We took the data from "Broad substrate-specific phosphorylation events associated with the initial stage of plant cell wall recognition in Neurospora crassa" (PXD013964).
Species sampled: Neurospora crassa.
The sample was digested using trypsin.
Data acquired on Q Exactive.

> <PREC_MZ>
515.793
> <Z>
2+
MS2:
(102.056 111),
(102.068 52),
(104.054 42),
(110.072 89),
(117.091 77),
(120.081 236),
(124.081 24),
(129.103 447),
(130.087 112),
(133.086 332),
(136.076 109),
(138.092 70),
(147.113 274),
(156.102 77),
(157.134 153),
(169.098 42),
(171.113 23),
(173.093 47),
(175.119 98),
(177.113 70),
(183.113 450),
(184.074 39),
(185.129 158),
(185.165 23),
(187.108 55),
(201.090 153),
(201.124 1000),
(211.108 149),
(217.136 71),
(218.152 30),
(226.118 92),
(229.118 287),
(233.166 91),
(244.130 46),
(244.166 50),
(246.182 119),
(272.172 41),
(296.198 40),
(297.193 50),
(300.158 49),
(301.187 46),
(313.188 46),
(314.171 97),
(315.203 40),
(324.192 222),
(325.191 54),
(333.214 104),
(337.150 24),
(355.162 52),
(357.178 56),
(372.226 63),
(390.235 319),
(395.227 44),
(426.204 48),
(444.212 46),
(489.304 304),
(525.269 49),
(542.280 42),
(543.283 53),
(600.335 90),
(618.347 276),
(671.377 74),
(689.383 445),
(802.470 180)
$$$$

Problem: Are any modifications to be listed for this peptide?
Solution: No, nothing to report.

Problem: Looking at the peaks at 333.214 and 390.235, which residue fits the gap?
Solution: Gap: 57.021 | Match: glycine (G) | Residue mass: 57.021

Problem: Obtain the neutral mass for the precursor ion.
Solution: In daltons, 1029.571, from (m/z − 1.00728) × 2.

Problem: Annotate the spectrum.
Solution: a2 (201.124); y1-18 (129.103); y7 (689.383); y4 (390.235); y5 (489.304); b2 (229.118); y6 (618.347); y1 (147.113); b3-18 (324.192); y8 (802.470); internal LA (185.129); internal LA-28 (157.134); b2-18 (211.108); y2 (246.182); y1-17 (130.087); a1 (102.056); y3 (333.214); internal LAE (314.171); internal VGS-18 (226.118); y6-18 (600.335); y7-18 (671.377); y4-18 (372.226); internal AEVG (357.178); internal SV (187.108); internal AEV (300.158); internal VGS (244.130); b4-18 (395.227); b5 (542.280); internal SV-18 (169.098); y3-18 (315.203)

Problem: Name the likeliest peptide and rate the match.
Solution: EVLAEVGSVK - 0.99

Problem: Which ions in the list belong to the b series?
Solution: b2 and b5.

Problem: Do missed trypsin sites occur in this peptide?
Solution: Zero missed sites.

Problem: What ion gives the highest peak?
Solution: m/z 201.124 is labelled a2, which refers to the first 2 residues (EV), charge 1+, minus CO.